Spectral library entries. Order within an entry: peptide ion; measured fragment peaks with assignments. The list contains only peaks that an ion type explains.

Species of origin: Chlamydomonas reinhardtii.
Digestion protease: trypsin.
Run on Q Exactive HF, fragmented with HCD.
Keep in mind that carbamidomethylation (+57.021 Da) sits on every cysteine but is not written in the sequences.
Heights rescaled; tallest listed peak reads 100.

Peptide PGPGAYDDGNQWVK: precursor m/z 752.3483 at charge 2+
127.086	59	a2
129.102	50	y1-H2O
130.086	39	y1-NH3
136.076	41	Imm-Y
147.113	46	y1
155.081	91	b2
159.092	100	Imm-W
172.071	7	int GN
212.103	27	int GPG
226.118	45	int PGA
228.170	7	y2-H2O
246.182	17	y2
283.140	34	int GPGA
309.155	12	b4
352.199	17	a5
380.192	18	b5
389.181	20	int PGAY
432.260	23	y3
504.208	10	int PGAYD
515.258	8	a6
543.252	8	b6
731.385	14	y6
944.385	8	b10
1124.492	7	y9
Estimated confidence: confident, 99%